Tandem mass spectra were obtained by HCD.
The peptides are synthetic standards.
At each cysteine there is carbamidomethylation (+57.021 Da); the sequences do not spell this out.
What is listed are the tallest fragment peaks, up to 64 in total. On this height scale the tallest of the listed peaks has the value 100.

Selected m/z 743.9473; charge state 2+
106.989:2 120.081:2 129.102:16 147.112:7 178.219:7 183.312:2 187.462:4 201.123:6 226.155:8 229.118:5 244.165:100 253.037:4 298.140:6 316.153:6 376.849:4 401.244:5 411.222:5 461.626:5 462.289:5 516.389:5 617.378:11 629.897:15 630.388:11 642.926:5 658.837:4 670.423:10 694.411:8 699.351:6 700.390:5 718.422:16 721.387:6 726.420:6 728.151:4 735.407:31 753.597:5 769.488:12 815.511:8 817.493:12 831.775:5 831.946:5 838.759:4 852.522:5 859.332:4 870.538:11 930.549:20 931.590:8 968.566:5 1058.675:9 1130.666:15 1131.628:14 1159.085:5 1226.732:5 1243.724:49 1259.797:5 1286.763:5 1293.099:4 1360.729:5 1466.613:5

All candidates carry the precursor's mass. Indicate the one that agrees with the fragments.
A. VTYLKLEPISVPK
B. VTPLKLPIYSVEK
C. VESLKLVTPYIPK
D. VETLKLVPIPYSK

C
How many b and y ions match? 6 for A, 4 for B, 16 for C and 4 for D.

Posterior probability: 99%
Fragment ions:
- y1, 147.11
- y2, 244.17
- y5, 617.38
- y6, 718.42
- y7, 817.49
- y8, 930.55
- y9, 1058.68
- y11^2+, 629.90
- y12^2+, 694.41
- b2, 229.12
- b3, 316.15
- b6, 670.42
- b7, 769.49
- b8, 870.54
- b10, 1130.67
- b11, 1243.72
- y1-H2O, 129.10
- y2-H2O, 226.16
- y6-H2O, 700.39
- b3-H2O, 298.14
- b4-H2O, 411.22
- b8-H2O, 852.52
- b11-NH3, 1226.73
- a2, 201.12